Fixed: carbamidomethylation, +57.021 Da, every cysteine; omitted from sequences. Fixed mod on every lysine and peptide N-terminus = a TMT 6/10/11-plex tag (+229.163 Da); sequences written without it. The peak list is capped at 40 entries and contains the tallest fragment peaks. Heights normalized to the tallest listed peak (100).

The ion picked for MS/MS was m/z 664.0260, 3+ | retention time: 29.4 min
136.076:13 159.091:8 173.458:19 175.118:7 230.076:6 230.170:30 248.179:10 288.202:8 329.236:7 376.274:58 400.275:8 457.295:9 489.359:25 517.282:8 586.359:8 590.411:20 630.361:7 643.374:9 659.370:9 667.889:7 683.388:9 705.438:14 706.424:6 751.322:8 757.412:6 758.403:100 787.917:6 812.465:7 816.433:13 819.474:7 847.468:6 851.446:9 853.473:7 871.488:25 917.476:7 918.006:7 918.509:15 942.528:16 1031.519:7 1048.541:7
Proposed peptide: VAGWDLANDNDTLK
Confidence: very high, 99%
Modifications: only the fixed ones | Theoretical neutral mass: 1989.0573 Da | Intensity explained: 66% | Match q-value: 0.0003 | Precursor neutral mass: 1989.056 Da
Annotated peaks: {"159.091": "imm. W", "230.076": "int ND", "230.170": "intact tag", "329.236": "b1+", "376.274": "y1+", "400.275": "b2+", "457.295": "b3+", "489.359": "y2+", "590.411": "y3+", "643.374": "b4+", "705.438": "y4+", "758.403": "b5+", "819.474": "y5+", "853.473": "b6-H2O+", "871.488": "b6+", "917.476": "y6-NH3+", "942.528": "b7+", "1031.519": "y7-NH3+", "1048.541": "y7+"}

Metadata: Sampled organism(s): Arabidopsis thaliana. Experimental condition: material: seedling. For digestion, trypsin was used. Mass spectrometer: Q Exactive. Fragmentation method: HCD.